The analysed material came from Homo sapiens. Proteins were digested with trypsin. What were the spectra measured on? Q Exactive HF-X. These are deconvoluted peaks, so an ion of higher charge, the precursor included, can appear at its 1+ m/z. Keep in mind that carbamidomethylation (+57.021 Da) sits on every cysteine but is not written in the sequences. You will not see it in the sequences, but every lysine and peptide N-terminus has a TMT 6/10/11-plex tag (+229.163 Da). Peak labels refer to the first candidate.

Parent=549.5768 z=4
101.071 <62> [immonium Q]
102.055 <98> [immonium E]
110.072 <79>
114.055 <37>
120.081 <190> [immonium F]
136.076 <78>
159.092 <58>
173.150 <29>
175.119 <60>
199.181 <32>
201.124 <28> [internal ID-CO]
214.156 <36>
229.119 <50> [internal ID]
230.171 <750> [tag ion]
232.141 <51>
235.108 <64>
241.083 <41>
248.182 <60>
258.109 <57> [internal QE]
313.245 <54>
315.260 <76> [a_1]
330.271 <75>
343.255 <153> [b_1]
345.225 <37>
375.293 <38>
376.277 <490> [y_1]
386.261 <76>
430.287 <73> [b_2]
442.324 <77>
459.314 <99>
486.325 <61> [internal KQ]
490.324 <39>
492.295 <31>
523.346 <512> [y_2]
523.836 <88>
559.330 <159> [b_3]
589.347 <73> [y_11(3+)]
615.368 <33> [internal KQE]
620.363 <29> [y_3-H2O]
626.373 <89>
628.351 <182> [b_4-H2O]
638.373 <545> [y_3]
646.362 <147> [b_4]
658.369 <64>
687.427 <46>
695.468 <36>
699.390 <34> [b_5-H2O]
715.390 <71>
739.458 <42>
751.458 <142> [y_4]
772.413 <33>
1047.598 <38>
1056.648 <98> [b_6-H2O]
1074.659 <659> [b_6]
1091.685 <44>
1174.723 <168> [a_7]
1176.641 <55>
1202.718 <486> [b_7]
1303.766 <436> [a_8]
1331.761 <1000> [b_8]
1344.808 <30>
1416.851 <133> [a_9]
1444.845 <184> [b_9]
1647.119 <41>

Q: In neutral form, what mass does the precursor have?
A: 2194.278 Da = 4 × (m/z − 1.00728).

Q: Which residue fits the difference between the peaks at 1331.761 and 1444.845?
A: Observed 113.084, residue mass 113.084, matched to leucine or isoleucine (L/I).

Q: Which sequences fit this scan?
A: ISESAKQELIDFK (0.99)

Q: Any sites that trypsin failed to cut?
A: No cut occurred after K6, so the count is 1.

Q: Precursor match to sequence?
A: From the calculated m/z, 549.5777, an error of -1.7 ppm follows.

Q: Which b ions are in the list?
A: b1, b2, b3, b4, b6, b7, b8 and b9.